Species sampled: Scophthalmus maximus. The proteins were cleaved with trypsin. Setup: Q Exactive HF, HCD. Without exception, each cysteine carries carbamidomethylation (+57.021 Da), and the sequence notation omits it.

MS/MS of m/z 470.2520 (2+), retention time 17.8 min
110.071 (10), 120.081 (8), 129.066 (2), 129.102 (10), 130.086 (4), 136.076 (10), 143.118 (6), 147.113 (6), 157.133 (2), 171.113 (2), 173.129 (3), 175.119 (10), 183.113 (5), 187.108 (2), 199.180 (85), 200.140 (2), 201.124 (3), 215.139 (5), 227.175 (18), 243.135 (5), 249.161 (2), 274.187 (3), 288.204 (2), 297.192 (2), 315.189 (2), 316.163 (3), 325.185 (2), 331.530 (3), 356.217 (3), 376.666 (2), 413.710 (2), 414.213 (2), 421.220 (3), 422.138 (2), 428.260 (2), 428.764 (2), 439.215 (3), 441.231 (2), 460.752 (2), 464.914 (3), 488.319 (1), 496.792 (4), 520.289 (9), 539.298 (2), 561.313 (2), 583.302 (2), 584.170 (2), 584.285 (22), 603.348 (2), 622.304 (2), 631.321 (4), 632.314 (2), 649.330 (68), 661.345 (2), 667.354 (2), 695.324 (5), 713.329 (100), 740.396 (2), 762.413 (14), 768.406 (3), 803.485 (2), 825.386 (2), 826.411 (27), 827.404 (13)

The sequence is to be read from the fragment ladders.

Neutral mass 938.489 Da (precursor m/z 470.2520, 2+).

y ladder as read from the C-terminus, with water plus a proton (19.018) as the base:
y1 175.119: +156.101 = R
y2 274.187: +99.068 = V
y3 421.220: +147.033 = M(+15.99)
y4 584.285: +163.065 = Y
y5 713.329: +129.044 = E
y6 826.411: +113.082 = L/I
Interval from the last y ion to the full peptide (MH+): 113.09 = L/I

b series, N-terminal residue first, counted from a proton (1.007):
b2 227.175: +226.168 = a mass that would fit L/I + L/I
b3 356.217: +129.042 = E

The matching sequence is IIEYM[Oxidation]VR, which has a calculated mass of 938.490 Da. The steps do not tell L from I, so the letters chosen there are not shown by the ladders.

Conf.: 99%
Matched peaks: 136.076 Imm-Y, 175.119 y1, 199.180 a2, 215.139 IE-CO internal, 227.175 b2, 243.135 IE internal, 274.187 y2, 356.217 b3, 413.710 y6^2, 414.213 y6^2 isotope, 421.220 y3, 520.289 y4-CH4SO, 584.285 y4, 649.330 y5-CH4SO, 695.324 y5-H2O, 713.329 y5, 762.413 y6-CH4SO, 826.411 y6